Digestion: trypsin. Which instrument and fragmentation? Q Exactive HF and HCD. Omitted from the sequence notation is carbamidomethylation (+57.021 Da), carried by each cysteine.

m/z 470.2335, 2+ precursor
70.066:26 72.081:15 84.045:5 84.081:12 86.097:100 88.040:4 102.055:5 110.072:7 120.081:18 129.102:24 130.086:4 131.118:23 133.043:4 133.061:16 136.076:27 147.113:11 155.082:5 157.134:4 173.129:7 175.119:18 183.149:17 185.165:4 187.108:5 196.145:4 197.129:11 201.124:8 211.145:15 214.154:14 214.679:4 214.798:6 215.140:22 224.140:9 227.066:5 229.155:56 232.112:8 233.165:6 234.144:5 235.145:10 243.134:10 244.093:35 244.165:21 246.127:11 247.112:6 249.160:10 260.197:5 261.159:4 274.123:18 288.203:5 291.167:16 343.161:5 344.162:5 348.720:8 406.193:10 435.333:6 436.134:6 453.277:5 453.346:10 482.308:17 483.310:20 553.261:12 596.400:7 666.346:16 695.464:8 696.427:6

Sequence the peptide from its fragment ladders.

In neutral form, the 2+ precursor at m/z 470.2335 has a mass of 938.452 Da.

Beginning at water plus a proton (19.018), read the y ions from the C-terminus:
y1 147.113: +128.095 = K
y2 234.144: +87.031 = S
y3 291.167: +57.023 = G
y4 406.193: +115.026 = D
y5 553.261: +147.068 = F
y6 666.346: +113.085 = L/I
Gap from the last y ion to MH+: 273.11 = possibly C(+57.02) + L/I, or S + W (order not shown)

Sequence with mass gaps: {273.11}LFDGSK. Read L as L or I.

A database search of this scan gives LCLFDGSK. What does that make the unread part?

273.11: LC(cam), 273.115 by calculation
Total: 938.453 Da calculated, 938.452 Da from the precursor.

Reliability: 0.99
What each peak is:
ion	m/z
immonium K-NH3	84.081
immonium L/I	86.097
immonium D	88.040
immonium F	120.081
y1-H2O	129.102
y1-NH3	130.086
immonium C(cam)	133.043
y1	147.113
y2	234.144
a2	246.127
b2	274.123
y3	291.167
y4	406.193
y5	553.261
y6	666.346